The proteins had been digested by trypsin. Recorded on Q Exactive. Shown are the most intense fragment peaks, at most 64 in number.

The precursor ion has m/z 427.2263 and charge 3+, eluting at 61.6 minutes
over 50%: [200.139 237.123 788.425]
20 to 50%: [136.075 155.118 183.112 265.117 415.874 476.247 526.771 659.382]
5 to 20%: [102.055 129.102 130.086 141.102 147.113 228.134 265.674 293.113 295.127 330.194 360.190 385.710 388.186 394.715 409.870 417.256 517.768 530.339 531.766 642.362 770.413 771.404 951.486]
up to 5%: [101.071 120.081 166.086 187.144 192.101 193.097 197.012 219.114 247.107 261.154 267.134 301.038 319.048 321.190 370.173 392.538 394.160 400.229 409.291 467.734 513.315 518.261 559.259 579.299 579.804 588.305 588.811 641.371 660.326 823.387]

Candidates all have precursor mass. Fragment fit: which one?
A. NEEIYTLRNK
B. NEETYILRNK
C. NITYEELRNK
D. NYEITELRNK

Answer: C

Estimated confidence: 0.99
Peak assignments:
102.055,Imm-E
129.102,y1-H2O
130.086,y1-NH3
136.075,Imm-Y
147.113,y1
200.139,a2
228.134,b2
237.123,internal TY-CO
247.107,internal TY-H2O
261.154,y2
265.117,internal TY
265.674,y4 2+
293.113,internal YE
321.190,y5-H2O 2+
330.194,y5 2+
385.710,y6-H2O 2+
394.160,internal TYE
394.715,y6 2+
400.229,y3-NH3
417.256,y3
467.734,y7-NH3 2+
476.247,y7 2+
513.315,y4-NH3
517.768,y8-H2O 2+
518.261,y8-NH3 2+
526.771,y8 2+
530.339,y4
641.371,y5-H2O
642.362,y5-NH3
659.382,y5
770.413,y6-H2O
771.404,y6-NH3
788.425,y6
951.486,y7